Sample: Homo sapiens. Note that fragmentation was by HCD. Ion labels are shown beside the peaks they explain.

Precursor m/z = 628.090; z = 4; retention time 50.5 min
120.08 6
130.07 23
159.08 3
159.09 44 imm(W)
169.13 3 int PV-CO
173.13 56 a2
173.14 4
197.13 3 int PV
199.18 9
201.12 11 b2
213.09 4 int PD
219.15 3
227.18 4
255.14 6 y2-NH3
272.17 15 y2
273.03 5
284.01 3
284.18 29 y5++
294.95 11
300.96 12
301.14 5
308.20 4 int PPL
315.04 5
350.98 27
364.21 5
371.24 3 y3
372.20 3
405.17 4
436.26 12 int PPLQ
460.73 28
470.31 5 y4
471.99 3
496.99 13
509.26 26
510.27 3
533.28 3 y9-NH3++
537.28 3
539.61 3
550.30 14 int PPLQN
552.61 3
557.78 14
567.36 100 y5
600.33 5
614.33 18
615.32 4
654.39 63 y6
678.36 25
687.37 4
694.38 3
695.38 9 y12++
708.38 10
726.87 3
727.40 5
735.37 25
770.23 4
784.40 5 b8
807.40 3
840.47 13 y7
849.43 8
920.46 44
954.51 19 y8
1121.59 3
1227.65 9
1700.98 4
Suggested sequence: SLPDSGARPPAAPPLQNWSPVVPR, fairly high
PTMs: none
Chemical formula: C113H177N33O32
Calculated monoisotopic mass: 2508.3237 Da
Measured neutral mass: 2508.331 Da
Order taken from the database: S1-L2, P3-R8, P9-A12, P13-Q16, P23-R24